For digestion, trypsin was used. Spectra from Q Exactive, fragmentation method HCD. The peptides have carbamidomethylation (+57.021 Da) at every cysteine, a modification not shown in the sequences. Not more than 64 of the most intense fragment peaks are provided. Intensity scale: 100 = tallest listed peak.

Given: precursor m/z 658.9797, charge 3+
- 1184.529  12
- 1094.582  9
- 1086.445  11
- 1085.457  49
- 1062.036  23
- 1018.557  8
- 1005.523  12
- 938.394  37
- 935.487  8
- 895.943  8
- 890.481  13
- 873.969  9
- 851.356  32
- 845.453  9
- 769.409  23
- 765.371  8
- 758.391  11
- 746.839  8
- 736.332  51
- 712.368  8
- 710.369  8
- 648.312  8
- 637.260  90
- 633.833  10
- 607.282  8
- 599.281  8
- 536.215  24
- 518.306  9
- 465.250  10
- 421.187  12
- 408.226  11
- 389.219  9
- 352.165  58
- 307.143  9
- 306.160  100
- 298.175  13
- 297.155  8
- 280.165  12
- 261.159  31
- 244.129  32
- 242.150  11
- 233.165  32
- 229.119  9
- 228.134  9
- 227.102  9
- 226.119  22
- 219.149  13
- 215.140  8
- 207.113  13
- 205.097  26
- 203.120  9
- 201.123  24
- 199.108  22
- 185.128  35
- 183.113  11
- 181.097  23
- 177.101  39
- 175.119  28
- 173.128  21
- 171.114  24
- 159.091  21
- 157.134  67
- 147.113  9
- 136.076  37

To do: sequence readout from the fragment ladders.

The uncharged mass of the precursor at m/z 658.9797 (3+) is 1973.917 Da.

y series from the C-terminal end, starting value H2O + H+ (19.018):
y1 175.119: +156.101 = R
y2 306.160: +131.041 = M
y3 421.187: +115.027 = D
y4 536.215: +115.028 = D
y5 637.260: +101.045 = T
y6 736.332: +99.072 = V
y7 851.356: +115.024 = D
y8 938.394: +87.038 = S
y9 1085.457: +147.063 = F
y10 1184.529: +99.072 = V
Difference between MH+ and the last y ion: 790.40 = a stretch that the mass alone does not identify

The b ladder begins at 1.007 (a proton) and is read from the N-terminus:
b2 205.097: +204.090 = possibly F + G (order not shown)
b3 352.165: +147.068 = F
b4 465.250: +113.085 = L/I
b(n) 890.481: +425.231 = a stretch that the mass alone does not identify

Joining the ladders at b 465.250 and y 1184.529: 326.15 = a stretch that the mass alone does not identify

These steps get as far as <204.090>FL<326.15>VFSDVTDDMR, leaving the gaps open. Mass does not tell L from I, so L stands for either.

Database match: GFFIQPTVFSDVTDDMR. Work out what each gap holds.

Gap 204.090 -> GF (204.090)
Gap 326.15 -> QPT (326.159)
Whole peptide: calculated 1973.919 Da, measured 1973.917.

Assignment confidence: 0.99
Assignments: 306.160 y2 | 637.260 y5 | 352.165 b3 | 736.332 y6 | 1085.457 y9 | 177.101 a2 | 938.394 y8 | 233.165 int. FI-CO | 851.356 y7 | 261.159 int. FI | 175.119 y1 | 205.097 b2 | 536.215 y4 | 171.114 int. PT-CO | 201.123 int. TV | 181.097 int. PT-H2O | 226.119 int. QP | 199.108 int. PT | 173.128 int. TV-CO | 890.481 b8 | 298.175 int. PTV | 421.187 y3 | 1184.529 y10 | 280.165 int. PTV-H2O | 242.150 int. IQ | 183.113 int. TV-H2O | 408.226 int. FFI | 465.250 b4 | 389.219 int. FIQ | 746.839 y13-H2O^2